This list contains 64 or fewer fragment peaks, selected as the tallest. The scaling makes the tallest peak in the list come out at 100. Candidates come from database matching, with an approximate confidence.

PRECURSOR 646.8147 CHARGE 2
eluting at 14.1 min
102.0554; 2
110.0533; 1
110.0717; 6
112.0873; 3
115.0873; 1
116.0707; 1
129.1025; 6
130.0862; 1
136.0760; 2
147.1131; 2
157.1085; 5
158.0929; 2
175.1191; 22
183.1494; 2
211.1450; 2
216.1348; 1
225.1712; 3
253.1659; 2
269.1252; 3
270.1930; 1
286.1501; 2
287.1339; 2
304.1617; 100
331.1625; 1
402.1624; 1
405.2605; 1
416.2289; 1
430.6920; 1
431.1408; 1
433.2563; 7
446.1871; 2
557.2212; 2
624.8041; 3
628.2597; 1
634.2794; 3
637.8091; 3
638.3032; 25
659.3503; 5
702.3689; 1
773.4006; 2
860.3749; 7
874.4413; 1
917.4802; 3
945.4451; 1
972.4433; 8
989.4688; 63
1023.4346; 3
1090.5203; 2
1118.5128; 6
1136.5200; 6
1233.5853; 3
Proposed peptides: {"RLYPENTDER": "confident, 99%"}
Modifications: none
Calculated mass: 1291.6157 Da
Matched intensity: 87%
Cleavages seen: 8 of 9
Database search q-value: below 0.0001
Source protein: PTS mannose transporter subunit IID (manZ, A0A6L9JXA6)
Residues: 59-68
Protein's organism: Photorhabdus laumondii
Measured neutral mass: 1291.615 Da
Identified fragments: y1 175.1191; y2 304.1617; y5 634.2794; y7 860.3749; y7++ 430.6920; y8 1023.4346; y9 1136.5200; b2 270.1930; b3 433.2563; b5 659.3503; b6 773.4006; b7 874.4413; b8 989.4688; b9 1118.5128; y1-H2O 157.1085; y1-NH3 158.0929; y2-H2O 286.1501; y2-NH3 287.1339; y3-NH3 402.1624; b2-NH3 253.1659; b3-NH3 416.2289; b8-NH3 972.4433; a3 405.2605; a9 1090.5203; precursor-H2O++ 637.8091; precursor-NH3++ 638.3032; int. PENTD 557.2212; E immonium 102.0554; R-NH3 immonium 112.0873; Y immonium 136.0760

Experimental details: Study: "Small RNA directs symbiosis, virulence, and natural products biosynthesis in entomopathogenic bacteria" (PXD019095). Source species: Photorhabdus laumondii. The proteins were cleaved with trypsin. Acquisition instrument: Q Exactive.